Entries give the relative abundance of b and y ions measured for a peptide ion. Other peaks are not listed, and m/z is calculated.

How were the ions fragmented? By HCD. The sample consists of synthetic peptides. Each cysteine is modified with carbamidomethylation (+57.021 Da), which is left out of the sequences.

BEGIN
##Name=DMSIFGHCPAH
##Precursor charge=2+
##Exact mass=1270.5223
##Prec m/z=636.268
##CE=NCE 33
M/Z       RA [%]    label
156.08    100.0     y1
227.11    6.0       y2
247.07    23.0      b2
311.13    4.0       y5 2+
324.17    28.0      y3
334.11    30.0      b3
339.64    4.0       y6 2+
413.18    13.0      y7 2+
447.19    3.0       b4
469.72    5.0       y8 2+
484.20    16.0      y4
513.23    11.0      y9 2+
523.22    4.0       b9 2+
578.75    2.0       y10 2+
621.26    8.0       y5
678.28    19.0      y6
788.34    2.0       b7
825.35    26.0      y7
938.43    5.0       y8
948.37    4.0       b8
1025.46   7.0       y9
1116.46   4.0       b10
END

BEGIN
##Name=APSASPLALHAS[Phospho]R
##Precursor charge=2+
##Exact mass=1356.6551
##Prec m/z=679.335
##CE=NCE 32
M/Z       RA [%]    label
169.10    64.0      b2
175.12    51.0      y1
256.13    100.0     b3
327.17    55.0      b4
414.20    76.0      b5
624.34    21.0      b7
663.30    17.0      y5
734.33    19.0      y6
944.47    80.0      y8
1031.50   29.0      y9
END

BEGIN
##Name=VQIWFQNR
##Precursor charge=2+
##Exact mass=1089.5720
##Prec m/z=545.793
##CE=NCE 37
M/Z       RA [%]    label
175.12    14.0      y1
228.13    82.0      b2
289.16    6.0       y2
341.22    6.0       b3
417.22    14.0      y3
564.29    48.0      y4
750.37    94.0      y5
863.45    100.0     y6
991.51    6.0       y7
END

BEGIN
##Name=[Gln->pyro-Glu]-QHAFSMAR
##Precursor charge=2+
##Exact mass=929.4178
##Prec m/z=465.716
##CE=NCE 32
M/Z       RA [%]    label
175.12    13.0      y1
246.16    6.0       y2
249.10    100.0     b2
320.14    46.0      b3
377.20    9.0       y3
410.20    5.0       y7 2+
464.23    44.0      y4
467.20    5.0       b4
554.24    3.0       b5
611.30    54.0      y5
682.33    66.0      y6
END

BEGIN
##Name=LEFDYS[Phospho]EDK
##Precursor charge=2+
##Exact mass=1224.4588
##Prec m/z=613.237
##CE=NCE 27
M/Z       RA [%]    label
147.11    11.0      y1
243.13    100.0     b2
262.14    6.0       y2
390.20    5.0       b3
391.18    3.0       y3
492.17    9.0       y7 2+
558.18    6.0       y4
721.24    9.0       y5
836.27    15.0      y6
983.34    88.0      y7
1112.38   16.0      y8
END

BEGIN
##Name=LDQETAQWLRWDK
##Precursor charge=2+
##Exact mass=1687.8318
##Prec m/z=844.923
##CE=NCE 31
M/Z       RA [%]    label
147.11    21.0      y1
229.12    15.0      b2
262.14    17.0      y2
357.18    30.0      b3
448.22    22.0      y3
486.22    17.0      b4
587.27    12.0      b5
602.32    12.0      y9 2+
604.32    54.0      y4
621.32    2.0       b10 2+
658.30    13.0      b6
666.84    11.0      y10 2+
717.40    39.0      y5
730.87    100.0     y11 2+
771.87    1.0       b12 2+
786.36    7.0       b7
788.38    44.0      y12 2+
903.48    62.0      y6
972.44    9.0       b8
1031.54   50.0      y7
1085.53   9.0       b9
1102.58   59.0      y8
1203.63   63.0      y9
1241.63   20.0      b10
1332.67   29.0      y10
1427.71   7.0       b11
1460.73   6.0       y11
1542.73   19.0      b12
END

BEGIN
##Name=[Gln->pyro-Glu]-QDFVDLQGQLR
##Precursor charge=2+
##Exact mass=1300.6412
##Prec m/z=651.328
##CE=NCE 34
M/Z       RA [%]    label
175.12    17.0      y1
227.07    2.0       b2
288.20    13.0      y2
357.72    1.0       y6 2+
374.13    28.0      b3
416.26    6.0       y3
473.20    28.0      b4
473.28    75.0      y4
588.23    21.0      b5
601.34    64.0      y5
701.31    1.0       b6
714.43    48.0      y6
829.45    100.0     y7
928.52    7.0       y8
END